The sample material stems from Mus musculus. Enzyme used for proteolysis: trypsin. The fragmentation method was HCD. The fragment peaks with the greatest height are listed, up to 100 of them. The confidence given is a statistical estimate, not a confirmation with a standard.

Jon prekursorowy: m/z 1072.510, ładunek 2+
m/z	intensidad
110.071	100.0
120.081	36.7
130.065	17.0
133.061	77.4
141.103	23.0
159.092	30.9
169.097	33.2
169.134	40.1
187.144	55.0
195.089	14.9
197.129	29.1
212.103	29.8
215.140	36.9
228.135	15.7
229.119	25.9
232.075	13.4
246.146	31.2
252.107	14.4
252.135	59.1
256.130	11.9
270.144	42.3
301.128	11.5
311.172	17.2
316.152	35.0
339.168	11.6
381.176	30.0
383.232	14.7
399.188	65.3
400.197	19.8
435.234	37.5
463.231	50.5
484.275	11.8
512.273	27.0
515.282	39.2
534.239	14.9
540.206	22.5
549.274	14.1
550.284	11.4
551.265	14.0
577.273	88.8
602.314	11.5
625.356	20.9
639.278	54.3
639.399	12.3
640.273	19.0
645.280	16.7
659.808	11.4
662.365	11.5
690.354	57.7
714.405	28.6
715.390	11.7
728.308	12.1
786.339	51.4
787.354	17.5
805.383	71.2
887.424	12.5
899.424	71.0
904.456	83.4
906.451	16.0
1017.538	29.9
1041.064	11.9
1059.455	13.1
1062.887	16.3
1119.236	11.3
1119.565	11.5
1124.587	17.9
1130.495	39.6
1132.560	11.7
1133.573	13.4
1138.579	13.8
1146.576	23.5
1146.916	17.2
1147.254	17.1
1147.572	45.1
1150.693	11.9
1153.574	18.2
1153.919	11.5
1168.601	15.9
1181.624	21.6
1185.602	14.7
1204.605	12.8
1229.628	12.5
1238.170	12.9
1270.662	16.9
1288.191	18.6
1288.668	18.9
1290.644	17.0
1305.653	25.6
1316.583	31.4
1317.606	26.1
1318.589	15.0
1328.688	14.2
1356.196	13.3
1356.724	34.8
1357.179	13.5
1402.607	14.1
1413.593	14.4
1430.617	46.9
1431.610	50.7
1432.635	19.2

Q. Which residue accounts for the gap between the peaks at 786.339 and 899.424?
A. Here the gap is 113.085, a match for leucine or isoleucine (L/I) with its residue mass of 113.084.

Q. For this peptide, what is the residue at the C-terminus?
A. Alanine [A].

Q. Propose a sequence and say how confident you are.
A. GHESEVFIC(+57.02)AWNPVSDLLA - 99%

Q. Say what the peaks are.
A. 110.071 (imm H), 120.081 (imm F), 159.092 (imm W), 195.089 (b2), 311.172 (internal NPV), 316.152 (internal SEV), 399.188 (internal PVSD), 512.273 (internal PVSDL), 540.206 (b5), 625.356 (internal PVSDLL), 639.278 (b6), 714.405 (y7), 786.339 (b7), 899.424 (b8), 1059.455 (b9), 1130.495 (b10), 1316.583 (b11), 1413.593 (b12-NH3), 1430.617 (b12), 1431.610 (b12 isotope)

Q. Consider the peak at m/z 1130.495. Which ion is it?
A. That peak, m/z 1130.495, is b10: the first 10 residues (GHESEVFICA), charge 1+.

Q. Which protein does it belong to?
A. F-box-like/WD repeat-containing protein TBL1X (Tbl1x, Q9QXE7), residues 180 to 198 (shared; other genes: 1).

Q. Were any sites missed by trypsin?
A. No missed cleavages.

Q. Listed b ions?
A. b2, b5, b6, b7, b8, b9, b10, b11 and b12.